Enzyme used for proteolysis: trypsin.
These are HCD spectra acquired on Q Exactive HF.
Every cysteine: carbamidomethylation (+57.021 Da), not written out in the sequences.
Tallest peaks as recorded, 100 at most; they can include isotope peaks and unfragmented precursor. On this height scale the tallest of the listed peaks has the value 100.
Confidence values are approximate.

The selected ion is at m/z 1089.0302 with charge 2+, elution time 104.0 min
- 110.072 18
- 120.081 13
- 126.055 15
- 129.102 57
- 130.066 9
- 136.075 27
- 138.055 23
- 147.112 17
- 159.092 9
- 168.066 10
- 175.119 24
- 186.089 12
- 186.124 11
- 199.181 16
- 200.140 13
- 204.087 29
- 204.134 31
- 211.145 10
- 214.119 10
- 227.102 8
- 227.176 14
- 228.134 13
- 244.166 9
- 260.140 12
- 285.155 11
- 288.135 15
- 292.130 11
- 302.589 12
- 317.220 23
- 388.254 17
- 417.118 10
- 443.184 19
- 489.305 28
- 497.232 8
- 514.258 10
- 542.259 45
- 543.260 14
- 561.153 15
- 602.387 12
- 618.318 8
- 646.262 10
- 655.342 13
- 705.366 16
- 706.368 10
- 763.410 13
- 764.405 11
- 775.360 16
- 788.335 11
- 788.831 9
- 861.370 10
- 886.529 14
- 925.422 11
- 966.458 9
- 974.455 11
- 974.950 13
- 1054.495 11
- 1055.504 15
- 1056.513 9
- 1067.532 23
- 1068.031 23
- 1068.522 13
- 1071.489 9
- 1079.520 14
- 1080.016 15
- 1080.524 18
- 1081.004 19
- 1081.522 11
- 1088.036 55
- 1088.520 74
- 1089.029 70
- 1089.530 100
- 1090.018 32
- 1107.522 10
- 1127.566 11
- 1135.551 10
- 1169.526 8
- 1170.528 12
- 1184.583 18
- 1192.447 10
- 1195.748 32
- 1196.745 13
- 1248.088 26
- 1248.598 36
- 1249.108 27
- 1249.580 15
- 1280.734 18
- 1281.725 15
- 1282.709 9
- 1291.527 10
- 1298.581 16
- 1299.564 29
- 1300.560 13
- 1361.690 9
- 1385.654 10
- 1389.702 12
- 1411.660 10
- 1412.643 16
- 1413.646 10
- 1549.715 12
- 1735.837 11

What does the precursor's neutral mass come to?
The value is 2176.046 Da, the product of (m/z − 1.00728) and 2.

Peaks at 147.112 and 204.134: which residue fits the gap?
Here the gap is 57.022, a match for glycine (G) with its residue mass of 57.021.

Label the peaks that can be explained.
m/z 147.112: y1 +K
m/z 204.134: y2 +G
m/z 317.220: y3 +L
m/z 388.254: y4 +A
m/z 489.305: y5 +T
m/z 602.387: y6 +I
m/z 886.529: y9 +GQV
m/z 1195.748: y12 +PIV
m/z 1192.447: b10
m/z 1291.527: b11 +V
m/z 646.262: b11^2
m/z 788.335: b14^2 +GQV
m/z 129.102: y1-18
m/z 186.124: y2-18
m/z 561.153: b5-18
m/z 1089.029: precursor^2
m/z 788.831: b14^2 13C
m/z 1089.530: precursor^2 13C
m/z 1196.745: y12 13C

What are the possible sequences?
  (carb)-GCCSACDKPIVGQVITALGK (prob. 85%)

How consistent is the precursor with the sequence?
Error +0.9 ppm vs. calculated m/z 1089.0292.